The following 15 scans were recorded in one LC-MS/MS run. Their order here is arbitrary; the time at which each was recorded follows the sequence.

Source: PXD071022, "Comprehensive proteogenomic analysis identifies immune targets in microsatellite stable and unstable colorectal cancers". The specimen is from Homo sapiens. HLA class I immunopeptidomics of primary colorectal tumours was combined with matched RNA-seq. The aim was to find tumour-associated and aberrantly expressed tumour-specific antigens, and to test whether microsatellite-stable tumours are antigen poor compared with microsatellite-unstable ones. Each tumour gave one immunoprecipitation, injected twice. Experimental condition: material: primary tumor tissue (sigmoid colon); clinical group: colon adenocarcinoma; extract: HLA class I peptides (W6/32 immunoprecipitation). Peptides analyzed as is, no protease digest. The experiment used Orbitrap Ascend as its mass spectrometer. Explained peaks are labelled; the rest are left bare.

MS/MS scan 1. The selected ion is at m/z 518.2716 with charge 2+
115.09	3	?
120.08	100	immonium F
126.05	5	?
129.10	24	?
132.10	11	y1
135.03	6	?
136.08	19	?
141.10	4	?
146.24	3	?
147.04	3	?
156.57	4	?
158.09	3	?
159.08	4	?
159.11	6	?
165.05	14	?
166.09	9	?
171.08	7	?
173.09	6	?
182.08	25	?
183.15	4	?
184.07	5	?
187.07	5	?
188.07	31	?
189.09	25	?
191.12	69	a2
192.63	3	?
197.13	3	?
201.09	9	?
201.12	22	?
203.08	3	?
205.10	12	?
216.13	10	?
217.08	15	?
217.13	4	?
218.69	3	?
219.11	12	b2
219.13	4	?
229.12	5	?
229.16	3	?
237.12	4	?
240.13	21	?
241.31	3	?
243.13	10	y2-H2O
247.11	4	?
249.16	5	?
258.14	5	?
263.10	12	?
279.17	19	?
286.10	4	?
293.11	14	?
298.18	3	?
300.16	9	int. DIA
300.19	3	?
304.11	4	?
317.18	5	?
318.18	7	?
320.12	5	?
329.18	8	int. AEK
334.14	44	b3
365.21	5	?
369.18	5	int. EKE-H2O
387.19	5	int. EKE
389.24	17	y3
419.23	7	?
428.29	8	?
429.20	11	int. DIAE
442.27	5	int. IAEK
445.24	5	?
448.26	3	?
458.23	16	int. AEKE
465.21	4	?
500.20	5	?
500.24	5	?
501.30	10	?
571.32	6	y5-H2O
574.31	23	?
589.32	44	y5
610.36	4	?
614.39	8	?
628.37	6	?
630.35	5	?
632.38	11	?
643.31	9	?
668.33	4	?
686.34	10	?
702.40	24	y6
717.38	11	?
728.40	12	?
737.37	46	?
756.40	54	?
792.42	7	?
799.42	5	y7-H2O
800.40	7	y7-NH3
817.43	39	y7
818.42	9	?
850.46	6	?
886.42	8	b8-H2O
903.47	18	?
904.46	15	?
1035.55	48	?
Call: AFDIAEKEL
Conf.: confident
RT: 75.3 min

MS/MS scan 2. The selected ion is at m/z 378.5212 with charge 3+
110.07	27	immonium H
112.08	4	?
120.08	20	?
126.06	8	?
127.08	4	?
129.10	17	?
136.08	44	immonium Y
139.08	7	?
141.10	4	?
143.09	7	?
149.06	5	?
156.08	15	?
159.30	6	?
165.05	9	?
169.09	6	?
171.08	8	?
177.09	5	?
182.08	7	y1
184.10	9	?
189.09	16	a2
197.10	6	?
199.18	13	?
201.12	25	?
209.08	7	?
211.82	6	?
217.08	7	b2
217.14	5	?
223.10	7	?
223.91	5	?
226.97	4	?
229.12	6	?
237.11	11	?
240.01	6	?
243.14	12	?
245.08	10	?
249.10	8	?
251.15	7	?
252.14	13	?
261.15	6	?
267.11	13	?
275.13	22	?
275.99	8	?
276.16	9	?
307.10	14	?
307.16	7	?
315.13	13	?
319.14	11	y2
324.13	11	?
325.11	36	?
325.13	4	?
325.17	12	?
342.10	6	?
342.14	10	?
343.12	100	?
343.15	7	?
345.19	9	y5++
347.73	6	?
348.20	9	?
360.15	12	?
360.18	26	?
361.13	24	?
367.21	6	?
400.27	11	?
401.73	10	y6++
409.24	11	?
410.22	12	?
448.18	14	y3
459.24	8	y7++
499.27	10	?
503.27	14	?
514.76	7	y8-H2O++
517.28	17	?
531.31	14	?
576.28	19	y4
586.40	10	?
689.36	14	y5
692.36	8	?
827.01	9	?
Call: SEDLLKEHY
Conf.: confident
RT: 52.2 min

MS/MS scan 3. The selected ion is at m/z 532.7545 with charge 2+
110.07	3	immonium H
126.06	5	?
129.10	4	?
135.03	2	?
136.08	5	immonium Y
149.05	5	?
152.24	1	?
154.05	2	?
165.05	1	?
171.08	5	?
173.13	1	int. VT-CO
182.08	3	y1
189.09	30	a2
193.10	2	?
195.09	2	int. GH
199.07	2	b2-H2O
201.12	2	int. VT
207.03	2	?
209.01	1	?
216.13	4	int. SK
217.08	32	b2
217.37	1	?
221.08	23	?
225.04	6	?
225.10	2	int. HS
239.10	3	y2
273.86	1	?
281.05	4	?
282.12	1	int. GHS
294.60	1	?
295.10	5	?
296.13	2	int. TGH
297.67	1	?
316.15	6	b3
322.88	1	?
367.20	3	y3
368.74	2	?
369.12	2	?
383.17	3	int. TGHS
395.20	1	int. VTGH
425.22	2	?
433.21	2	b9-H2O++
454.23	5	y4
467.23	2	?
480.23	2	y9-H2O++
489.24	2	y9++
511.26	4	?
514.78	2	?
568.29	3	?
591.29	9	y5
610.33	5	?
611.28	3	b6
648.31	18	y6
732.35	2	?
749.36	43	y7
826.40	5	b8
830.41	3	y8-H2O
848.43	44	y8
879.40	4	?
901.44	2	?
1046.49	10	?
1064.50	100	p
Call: SEVTGHSKGY
Conf.: confident
RT: 14.8 min

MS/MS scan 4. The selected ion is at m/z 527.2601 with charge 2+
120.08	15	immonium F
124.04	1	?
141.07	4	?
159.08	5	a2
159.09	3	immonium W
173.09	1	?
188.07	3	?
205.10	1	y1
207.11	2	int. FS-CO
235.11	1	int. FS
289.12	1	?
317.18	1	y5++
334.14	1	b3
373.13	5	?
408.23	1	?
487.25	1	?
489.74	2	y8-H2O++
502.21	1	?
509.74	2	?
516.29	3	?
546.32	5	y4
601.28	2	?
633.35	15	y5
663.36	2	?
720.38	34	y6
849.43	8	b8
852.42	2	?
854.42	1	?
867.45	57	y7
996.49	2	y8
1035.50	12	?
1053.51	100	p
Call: GEFSSGRKW
Conf.: confident
RT: 41.9 min

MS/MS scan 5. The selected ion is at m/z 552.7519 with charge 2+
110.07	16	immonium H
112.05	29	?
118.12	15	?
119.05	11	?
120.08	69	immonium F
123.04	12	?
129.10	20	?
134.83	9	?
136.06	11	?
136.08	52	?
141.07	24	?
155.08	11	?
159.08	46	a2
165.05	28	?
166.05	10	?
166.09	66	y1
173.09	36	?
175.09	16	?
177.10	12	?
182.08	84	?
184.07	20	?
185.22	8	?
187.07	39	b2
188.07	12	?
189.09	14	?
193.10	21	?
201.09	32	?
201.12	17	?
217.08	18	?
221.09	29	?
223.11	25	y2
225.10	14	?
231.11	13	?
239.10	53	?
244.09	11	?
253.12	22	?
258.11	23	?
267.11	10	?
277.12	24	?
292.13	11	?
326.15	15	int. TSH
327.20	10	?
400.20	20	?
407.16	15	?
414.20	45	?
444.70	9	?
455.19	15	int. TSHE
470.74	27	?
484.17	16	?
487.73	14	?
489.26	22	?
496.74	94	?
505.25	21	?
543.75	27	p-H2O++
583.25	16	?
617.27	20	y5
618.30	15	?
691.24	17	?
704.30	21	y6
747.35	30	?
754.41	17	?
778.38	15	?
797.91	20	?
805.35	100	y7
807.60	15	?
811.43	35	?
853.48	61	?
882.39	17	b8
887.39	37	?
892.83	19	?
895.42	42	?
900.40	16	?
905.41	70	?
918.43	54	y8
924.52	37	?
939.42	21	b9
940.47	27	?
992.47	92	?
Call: GEITSHEQGF
Conf.: confident
Apparently also in the isolation window: AEGTEEGARW (2+), giving 201.09: b2 | 258.11: b3 | 489.26: y4 | 618.30: y5 | 747.35: y6 | 905.41: y8
RT: 43.0 min

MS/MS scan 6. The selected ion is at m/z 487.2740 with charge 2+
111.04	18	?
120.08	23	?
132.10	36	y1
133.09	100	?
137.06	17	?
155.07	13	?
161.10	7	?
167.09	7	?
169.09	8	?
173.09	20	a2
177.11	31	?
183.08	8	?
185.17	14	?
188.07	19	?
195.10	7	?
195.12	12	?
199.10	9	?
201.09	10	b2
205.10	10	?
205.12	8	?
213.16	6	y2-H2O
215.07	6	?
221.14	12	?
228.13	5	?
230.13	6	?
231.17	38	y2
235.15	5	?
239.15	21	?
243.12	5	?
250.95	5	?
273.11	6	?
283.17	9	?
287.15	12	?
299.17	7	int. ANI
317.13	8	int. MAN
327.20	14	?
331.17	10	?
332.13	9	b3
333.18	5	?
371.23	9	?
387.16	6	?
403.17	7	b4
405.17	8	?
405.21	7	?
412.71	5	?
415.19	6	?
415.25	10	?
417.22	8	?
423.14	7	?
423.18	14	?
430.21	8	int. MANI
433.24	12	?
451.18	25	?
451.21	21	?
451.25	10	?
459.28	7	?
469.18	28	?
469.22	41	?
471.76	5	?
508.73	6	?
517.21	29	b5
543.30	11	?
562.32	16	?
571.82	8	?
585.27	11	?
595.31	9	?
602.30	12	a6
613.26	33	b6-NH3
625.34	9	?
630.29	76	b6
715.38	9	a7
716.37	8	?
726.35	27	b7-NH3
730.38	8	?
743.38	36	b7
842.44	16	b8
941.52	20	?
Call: AEMANILVI
Conf.: confident
RT: 110.9 min

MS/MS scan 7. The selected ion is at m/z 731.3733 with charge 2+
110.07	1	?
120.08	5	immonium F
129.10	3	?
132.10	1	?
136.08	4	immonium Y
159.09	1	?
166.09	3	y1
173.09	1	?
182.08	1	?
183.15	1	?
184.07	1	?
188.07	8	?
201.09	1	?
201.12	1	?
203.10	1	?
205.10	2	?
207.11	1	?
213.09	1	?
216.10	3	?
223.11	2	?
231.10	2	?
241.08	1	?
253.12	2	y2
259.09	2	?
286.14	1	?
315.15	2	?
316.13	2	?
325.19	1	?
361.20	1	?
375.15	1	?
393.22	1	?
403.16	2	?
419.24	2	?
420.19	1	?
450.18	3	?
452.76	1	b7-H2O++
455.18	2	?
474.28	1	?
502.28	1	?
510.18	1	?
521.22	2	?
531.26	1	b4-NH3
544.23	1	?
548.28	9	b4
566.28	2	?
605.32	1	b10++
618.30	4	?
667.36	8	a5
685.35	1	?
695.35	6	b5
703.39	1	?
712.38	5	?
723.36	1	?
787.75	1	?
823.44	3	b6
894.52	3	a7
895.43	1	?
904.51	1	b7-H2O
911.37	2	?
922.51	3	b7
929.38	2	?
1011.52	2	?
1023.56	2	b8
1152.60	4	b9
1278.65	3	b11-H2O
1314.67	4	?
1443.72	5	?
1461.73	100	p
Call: RYLDFKVTEGSF
Conf.: confident
RT: 86.7 min

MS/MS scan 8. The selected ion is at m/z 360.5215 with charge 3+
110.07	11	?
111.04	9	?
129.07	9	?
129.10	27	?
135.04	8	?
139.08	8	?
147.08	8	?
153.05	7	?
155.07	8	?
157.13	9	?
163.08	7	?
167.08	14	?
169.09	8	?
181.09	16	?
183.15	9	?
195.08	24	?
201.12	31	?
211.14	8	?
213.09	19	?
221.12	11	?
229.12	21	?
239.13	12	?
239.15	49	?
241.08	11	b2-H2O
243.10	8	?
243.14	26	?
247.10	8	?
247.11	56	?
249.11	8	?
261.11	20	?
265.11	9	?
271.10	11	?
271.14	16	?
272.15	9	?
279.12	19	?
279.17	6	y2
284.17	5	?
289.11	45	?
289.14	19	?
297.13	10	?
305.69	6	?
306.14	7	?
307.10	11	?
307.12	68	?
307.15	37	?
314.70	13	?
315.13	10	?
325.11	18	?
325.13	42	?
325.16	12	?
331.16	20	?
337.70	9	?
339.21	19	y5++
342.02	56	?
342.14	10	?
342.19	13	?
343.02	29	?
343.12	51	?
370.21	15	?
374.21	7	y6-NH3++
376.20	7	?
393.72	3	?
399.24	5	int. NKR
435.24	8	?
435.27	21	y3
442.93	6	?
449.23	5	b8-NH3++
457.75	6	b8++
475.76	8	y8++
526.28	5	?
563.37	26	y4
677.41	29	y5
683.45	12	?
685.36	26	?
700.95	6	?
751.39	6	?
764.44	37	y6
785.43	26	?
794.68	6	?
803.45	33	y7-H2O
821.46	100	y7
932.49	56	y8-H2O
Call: EEGSNKRLF
Conf.: confident
RT: 37.4 min

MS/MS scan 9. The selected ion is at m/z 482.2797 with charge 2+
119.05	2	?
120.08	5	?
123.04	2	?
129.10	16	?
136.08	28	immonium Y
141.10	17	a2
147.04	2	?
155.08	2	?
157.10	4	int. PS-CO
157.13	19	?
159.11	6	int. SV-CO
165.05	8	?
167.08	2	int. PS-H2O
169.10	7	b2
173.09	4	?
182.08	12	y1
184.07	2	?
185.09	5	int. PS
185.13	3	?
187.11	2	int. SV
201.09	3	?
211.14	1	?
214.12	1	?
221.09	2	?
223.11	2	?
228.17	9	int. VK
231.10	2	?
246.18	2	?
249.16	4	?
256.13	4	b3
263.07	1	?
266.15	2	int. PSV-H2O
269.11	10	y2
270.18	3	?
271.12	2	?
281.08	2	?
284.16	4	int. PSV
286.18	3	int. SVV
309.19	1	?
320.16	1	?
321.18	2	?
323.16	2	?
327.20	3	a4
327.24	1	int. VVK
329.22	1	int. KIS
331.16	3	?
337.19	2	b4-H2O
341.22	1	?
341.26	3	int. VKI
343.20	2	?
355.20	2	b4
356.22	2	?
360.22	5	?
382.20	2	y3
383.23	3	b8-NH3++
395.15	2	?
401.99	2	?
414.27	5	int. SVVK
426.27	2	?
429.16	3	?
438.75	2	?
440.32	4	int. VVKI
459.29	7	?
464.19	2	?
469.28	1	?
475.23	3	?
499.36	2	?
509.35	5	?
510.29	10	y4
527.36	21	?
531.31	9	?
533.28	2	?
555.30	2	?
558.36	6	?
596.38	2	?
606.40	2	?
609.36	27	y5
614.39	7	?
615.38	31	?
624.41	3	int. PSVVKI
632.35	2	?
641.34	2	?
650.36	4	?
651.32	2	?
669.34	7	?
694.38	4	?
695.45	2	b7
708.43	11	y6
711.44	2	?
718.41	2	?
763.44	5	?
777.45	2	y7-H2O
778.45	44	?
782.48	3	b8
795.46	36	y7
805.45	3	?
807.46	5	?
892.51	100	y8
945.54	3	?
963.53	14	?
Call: APSVVKISY
Conf.: confident
RT: 62.3 min

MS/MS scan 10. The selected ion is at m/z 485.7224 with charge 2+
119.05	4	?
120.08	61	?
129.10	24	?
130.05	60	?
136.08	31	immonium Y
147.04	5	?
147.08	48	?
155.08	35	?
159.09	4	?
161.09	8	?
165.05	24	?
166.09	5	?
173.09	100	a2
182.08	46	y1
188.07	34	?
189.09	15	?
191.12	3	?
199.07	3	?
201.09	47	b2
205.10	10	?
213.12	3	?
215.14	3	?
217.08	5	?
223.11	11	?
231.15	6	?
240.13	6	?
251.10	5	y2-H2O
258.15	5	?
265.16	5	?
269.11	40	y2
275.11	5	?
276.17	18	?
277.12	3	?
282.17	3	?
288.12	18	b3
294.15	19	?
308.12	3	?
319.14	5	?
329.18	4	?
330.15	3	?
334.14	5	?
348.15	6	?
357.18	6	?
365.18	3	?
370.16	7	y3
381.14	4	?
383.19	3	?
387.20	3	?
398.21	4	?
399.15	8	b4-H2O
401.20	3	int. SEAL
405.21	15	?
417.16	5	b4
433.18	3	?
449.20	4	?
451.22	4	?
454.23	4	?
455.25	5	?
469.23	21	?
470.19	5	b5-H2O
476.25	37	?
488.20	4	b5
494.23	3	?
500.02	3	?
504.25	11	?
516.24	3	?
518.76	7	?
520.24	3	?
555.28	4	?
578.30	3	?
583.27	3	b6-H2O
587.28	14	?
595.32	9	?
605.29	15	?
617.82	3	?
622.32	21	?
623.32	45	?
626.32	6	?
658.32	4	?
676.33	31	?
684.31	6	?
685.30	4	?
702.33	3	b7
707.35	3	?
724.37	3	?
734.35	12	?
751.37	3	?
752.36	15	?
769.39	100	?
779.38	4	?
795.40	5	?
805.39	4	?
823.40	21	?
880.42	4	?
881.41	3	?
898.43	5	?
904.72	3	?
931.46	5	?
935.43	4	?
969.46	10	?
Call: AESEALTSY
Conf.: confident
RT: 51.8 min

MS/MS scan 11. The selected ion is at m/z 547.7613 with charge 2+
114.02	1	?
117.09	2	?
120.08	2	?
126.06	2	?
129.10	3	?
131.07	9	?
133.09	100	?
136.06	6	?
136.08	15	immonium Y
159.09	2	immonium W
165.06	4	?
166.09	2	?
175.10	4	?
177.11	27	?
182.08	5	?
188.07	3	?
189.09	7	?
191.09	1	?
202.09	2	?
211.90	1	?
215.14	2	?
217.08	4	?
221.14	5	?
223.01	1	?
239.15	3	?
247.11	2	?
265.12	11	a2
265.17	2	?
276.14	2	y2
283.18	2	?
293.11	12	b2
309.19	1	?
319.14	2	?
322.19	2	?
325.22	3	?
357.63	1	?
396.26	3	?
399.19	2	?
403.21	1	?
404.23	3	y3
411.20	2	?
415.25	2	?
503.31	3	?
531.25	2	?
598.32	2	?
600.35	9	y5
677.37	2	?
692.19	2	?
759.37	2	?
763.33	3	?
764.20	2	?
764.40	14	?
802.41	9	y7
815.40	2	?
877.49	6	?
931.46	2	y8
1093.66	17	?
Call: YESDPVKAW
Conf.: confident
RT: 62.9 min

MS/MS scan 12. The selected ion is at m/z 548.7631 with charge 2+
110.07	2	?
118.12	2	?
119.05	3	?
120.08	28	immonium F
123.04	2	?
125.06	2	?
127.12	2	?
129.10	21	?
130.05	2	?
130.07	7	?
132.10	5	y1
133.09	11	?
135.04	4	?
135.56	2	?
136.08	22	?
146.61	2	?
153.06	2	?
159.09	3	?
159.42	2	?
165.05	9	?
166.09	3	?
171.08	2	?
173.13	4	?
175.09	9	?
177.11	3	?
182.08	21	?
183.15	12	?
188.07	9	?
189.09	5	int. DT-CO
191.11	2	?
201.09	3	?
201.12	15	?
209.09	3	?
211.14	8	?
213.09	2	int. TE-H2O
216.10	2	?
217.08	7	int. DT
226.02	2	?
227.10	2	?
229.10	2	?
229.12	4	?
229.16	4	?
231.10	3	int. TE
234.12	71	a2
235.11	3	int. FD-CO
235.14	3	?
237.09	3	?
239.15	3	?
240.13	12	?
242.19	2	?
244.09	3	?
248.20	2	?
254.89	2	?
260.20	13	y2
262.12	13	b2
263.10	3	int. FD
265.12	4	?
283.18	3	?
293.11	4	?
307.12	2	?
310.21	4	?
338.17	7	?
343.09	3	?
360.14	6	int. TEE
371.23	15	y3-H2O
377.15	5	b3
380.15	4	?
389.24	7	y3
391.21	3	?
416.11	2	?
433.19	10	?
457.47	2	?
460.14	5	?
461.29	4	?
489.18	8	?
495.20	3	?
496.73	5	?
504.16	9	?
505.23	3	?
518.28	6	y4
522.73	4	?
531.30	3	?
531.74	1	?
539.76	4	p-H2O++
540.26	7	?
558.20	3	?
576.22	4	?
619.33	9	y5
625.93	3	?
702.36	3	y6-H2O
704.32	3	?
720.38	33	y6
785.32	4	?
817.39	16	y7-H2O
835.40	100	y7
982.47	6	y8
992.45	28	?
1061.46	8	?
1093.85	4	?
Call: NFDTTEEKL
Conf.: confident
RT: 53.2 min

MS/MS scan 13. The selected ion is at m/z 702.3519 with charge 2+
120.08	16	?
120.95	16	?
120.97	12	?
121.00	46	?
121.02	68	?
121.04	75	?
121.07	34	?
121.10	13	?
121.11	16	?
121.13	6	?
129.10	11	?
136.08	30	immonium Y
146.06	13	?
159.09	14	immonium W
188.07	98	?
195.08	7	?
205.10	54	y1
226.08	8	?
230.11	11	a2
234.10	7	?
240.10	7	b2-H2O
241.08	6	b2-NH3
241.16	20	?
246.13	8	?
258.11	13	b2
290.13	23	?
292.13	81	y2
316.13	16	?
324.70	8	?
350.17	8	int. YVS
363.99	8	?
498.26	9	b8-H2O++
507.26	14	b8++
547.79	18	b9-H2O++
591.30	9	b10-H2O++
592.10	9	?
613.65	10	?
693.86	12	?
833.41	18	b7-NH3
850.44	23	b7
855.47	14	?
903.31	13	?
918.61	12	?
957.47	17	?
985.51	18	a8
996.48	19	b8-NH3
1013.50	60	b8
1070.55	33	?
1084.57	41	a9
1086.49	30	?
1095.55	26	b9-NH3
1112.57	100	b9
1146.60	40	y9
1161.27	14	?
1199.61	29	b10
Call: QEPREPLYVSW
Conf.: confident
RT: 90.8 min

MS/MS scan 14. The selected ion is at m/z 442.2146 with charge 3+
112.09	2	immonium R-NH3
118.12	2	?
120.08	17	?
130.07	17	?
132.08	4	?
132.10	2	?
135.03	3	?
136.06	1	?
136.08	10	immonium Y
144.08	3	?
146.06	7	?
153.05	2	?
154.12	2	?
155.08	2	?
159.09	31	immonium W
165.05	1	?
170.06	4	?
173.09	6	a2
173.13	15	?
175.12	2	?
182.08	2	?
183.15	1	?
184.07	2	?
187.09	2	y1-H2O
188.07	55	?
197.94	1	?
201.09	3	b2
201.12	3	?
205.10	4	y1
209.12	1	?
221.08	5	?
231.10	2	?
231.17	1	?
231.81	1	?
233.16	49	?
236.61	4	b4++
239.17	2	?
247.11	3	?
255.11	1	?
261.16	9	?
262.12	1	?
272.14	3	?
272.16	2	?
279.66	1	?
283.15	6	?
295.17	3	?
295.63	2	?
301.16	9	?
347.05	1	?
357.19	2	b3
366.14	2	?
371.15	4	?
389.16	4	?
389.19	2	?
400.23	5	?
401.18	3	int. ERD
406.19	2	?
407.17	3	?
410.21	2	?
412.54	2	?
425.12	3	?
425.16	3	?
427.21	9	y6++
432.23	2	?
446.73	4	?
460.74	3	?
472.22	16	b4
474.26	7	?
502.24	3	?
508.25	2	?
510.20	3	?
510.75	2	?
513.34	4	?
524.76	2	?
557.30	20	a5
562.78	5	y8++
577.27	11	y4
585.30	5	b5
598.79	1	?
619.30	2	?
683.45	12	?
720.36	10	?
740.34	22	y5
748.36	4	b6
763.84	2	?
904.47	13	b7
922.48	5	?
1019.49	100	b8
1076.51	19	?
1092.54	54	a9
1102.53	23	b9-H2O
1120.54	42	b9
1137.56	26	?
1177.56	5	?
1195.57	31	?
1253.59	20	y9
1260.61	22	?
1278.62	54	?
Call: AERDLYRDTW
Conf.: confident
RT: 60.1 min

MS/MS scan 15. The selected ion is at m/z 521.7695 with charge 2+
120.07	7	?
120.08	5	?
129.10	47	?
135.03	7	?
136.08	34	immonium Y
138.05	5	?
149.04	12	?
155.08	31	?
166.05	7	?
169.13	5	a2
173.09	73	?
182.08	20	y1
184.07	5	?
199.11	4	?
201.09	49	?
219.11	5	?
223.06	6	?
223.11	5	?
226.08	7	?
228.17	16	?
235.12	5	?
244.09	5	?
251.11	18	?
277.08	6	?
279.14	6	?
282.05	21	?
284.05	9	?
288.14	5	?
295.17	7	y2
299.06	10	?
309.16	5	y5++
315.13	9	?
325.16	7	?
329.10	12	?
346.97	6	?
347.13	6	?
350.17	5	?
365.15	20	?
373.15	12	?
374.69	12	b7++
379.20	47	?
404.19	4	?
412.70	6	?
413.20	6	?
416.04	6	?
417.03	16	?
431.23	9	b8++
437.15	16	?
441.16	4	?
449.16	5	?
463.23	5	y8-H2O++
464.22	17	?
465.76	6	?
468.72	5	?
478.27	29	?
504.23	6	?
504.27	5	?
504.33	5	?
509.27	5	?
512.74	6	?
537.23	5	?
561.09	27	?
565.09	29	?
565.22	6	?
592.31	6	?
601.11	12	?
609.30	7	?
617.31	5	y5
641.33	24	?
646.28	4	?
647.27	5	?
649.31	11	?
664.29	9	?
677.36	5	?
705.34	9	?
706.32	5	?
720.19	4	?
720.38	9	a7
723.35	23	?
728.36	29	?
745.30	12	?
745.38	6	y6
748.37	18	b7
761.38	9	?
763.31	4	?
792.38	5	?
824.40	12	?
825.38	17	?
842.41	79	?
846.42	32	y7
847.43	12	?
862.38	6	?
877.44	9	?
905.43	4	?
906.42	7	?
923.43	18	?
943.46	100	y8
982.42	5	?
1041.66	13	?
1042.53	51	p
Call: VPTQQGHLY
Conf.: confident
Apparently also in the isolation window: AENSYVKMT (2+), giving 120.07: y1 | 201.09: b2 | 251.11: y2 | 315.13: b3 | 379.20: y3 | 478.27: y4 | 565.22: b5 | 641.33: y5 | 664.29: b6 | 728.36: y6 | 842.41: y7 | 923.43: b8
RT: 39.3 min